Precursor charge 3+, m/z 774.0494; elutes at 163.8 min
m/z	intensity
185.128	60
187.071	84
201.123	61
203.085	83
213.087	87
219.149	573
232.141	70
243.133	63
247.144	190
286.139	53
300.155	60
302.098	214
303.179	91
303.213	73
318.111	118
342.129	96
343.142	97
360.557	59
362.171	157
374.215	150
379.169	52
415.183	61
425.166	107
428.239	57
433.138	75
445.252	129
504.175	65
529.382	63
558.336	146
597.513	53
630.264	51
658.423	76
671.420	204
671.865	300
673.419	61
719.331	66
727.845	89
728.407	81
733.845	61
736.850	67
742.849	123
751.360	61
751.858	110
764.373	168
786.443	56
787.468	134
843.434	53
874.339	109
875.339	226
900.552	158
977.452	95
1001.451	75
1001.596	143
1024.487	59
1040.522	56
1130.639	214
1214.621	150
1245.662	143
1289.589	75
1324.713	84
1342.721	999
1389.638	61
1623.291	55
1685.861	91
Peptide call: FVDAMADDLPDETIEEIIRK
ID confidence: 99%
Mods: none
Chemical formula: C101H162N24O36S
Mass error: -1.7 ppm
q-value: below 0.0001
Source protein: Magnesium-protoporphyrin IX monomethyl ester oxidative cyclase, 66 kDa subunit (bchE, H2VFK1)
Species: Chlorobaculum tepidum
Observed mass: 2319.126 Da
Identified fragments:
y11 1342.72
a2 219.15
y11++ 671.87
int ADD 302.10
y9 1130.64
b2 247.14
y7 900.55
b3 362.17
y10 1245.66
y8 1001.60
y6 787.47
int DAM 318.11
int PDE 342.13
y14 1685.86
int PD 213.09
int DA 187.07
y11-H2O 1324.71
int AM 203.09
y12++ 728.41
y5 658.42
int MADD 433.14
y2 303.21
y4 529.38
int IE 243.13
int ADDL 415.18
int VDA 286.14
y14++ 843.43

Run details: The sample was taken from Chlorobaculum tepidum TLS. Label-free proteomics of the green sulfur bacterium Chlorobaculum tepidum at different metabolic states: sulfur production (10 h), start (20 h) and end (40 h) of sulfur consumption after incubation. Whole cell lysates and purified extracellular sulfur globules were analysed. enzyme=trypsin. Dissociation method: HCD.